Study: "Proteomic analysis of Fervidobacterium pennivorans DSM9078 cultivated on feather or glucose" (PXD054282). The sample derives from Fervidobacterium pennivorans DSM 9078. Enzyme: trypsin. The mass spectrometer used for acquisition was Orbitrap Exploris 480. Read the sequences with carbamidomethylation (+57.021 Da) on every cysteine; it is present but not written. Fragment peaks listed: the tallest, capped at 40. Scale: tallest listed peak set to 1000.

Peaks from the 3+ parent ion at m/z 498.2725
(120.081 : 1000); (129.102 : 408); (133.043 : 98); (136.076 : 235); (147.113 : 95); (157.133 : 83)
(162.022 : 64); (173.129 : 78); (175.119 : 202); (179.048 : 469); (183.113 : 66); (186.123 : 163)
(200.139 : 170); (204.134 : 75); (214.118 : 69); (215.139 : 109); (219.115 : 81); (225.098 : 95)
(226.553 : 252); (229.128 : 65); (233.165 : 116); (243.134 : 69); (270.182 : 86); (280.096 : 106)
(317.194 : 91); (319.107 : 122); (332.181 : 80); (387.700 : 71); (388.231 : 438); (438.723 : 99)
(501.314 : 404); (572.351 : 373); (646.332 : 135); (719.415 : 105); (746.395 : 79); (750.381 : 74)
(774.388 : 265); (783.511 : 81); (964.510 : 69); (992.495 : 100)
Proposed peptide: LDRFNQFAIAAAR [firm]
PTMs: none; Molecular formula: C67H105N21O18; Precursor error: +0.7 ppm; Explained intensity: 50%; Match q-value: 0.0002; Protein's organism: Fervidobacterium pennivorans; Stretches of unproven order: L1-N5
Annotation: 120.081 (imm F); 175.119 (y1); 214.118 (int. AAA); 229.128 (y2-NH3); 317.194 (y3); 387.700 (b6++); 388.231 (y4); 501.314 (y5); 572.351 (y6); 646.332 (b5); 719.415 (y7); 746.395 (a6); 774.388 (b6); 992.495 (b8)